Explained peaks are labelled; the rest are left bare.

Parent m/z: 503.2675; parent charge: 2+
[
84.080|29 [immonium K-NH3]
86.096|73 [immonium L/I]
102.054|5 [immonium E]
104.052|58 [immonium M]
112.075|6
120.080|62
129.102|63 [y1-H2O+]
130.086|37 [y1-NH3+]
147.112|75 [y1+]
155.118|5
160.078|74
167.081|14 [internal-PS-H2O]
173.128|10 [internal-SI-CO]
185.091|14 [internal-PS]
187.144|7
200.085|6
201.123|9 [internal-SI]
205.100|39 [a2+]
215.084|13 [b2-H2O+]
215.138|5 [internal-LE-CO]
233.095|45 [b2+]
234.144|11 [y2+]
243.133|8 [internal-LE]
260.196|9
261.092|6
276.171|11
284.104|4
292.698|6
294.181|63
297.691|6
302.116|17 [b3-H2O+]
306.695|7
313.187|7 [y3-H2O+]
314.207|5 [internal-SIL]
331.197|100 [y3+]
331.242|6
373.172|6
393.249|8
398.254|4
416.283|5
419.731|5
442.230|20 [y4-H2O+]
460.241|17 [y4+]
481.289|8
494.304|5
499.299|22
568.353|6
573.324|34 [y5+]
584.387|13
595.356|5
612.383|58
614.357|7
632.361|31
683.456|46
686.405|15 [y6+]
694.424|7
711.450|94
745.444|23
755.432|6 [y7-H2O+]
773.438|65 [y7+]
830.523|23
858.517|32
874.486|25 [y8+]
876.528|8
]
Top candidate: MTSILEPSK, probability 0.99
Intensity explained: 54%
Bonds covered: 8 of 8
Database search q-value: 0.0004
Observed mass: 1004.520 Da
Stretches of unproven order: none
Probably mixed in: RLQTIVFK (2+, m/z 502.82): y2+ 294.181, y3+ 393.249, b4+ 499.299, b5+ 612.383, b6+ 711.450, b7+ 858.517

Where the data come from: The biological material was derived from Arabidopsis thaliana. Conditions of this sample: material: seedlings; time: 1 week old; genotype: wild type; treatment: GFP-Trap pull-down; extract: GFP-Trap immunoprecipitate, on-bead digest. Proteins were proteolysed with trypsin. Instrument: Orbitrap Eclipse, HCD.